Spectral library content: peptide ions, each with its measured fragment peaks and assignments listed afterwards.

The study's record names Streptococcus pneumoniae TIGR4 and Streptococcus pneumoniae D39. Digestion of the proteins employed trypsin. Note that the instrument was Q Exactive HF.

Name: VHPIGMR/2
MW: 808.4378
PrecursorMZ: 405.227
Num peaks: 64
60.056 2
70.066 15 imm(P)
72.081 14 imm(V)
74.061 2
83.061 2
84.074 8
86.097 9 imm(L/I)
87.080 2
88.040 2
95.061 2
110.072 76 imm(H)
112.087 3 imm(R-NH3)
115.087 3
127.087 3
129.102 11
130.086 4
138.067 6
147.113 6
158.094 7 y1-NH3
159.101 3
161.073 2
164.118 23
166.061 100
169.098 2
175.119 21 y1
176.120 5
181.134 2
183.149 23 internal PI-CO
187.110 22
192.111 2
207.122 2
209.137 43 a2
211.145 6 internal PI
215.104 2
220.108 69
221.729 2
235.119 3 internal HP
237.135 96 b2
248.160 3
268.165 11 internal PIG
287.163 5 y5++
289.136 3 y2-NH3
302.156 2 internal IGM
306.159 2 y2
316.166 2
323.206 3
328.140 2
346.155 8 y3-NH3
346.685 6
347.182 3 y6-NH3++
355.691 4 y6++
363.182 11 y3
371.211 4
399.203 3 internal PIGM
416.234 3
476.268 4 y4
477.259 2
539.291 2
555.292 3
556.304 8
557.291 3
571.303 2
573.318 81 y5
575.312 5
Est. probability: 0.99

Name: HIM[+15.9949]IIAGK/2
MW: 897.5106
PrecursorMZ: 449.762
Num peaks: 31
72.081 16
84.081 53 imm(K-NH3)
86.097 63 imm(L/I)
98.926 14
110.072 100 imm(H)
120.080 59
129.102 63 y1-H2O
130.086 41 y1-NH3
136.076 68
147.112 52 y1
186.122 21 y2-H2O
204.133 47 y2
214.086 28
221.301 22
223.154 73 a2
230.080 33
232.118 14
236.107 16
247.106 19
251.151 44 b2
275.172 41 y3
311.100 21
345.018 17
363.023 22
374.205 20
380.178 23 b3-H2O
388.257 15 y4
398.188 15 b3
417.766 33 p-CH4SO++
511.265 22 b4
543.859 12
Est. probability: 0.99

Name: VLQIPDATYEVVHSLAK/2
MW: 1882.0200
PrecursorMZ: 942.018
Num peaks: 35
160.897 4
185.164 35 a2
196.146 5
197.130 10
213.160 43 b2
214.157 28
218.150 7 y2
238.937 5
242.152 25
284.123 10 internal PDA
341.218 100 b3
367.164 8
385.166 7
418.261 7 y4
454.305 7 b4
555.323 27 y5
654.388 14 y6
655.373 6
677.265 9
678.276 5
715.367 8 y13++
753.462 7 y7
776.345 13
875.411 12
882.500 7 y8
1012.474 14
1045.564 6 y9
1099.485 10
1100.514 7
1194.585 8
1212.600 7 b11-NH3
1217.650 10 y11
1283.624 11
1411.749 9
1429.724 59 y13
Est. probability: 0.99

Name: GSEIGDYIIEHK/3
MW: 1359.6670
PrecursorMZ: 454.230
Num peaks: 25
99.056 27
102.055 44 imm(E)
110.071 47 imm(H)
117.066 34 a2
127.050 51 b2-H2O
129.084 35
136.076 100 imm(Y)
145.061 34 b2
147.112 21 y1
156.076 19
197.129 46
215.139 57
225.126 17
256.091 27 b3-H2O
266.162 39
284.171 61 y2
367.977 17
380.188 21 internal IEH
395.199 31 y3-H2O
413.207 24 y3
526.300 79 y4
632.305 17
639.372 31 y5
802.437 23 y6
974.479 19 y8
Est. probability: 0.99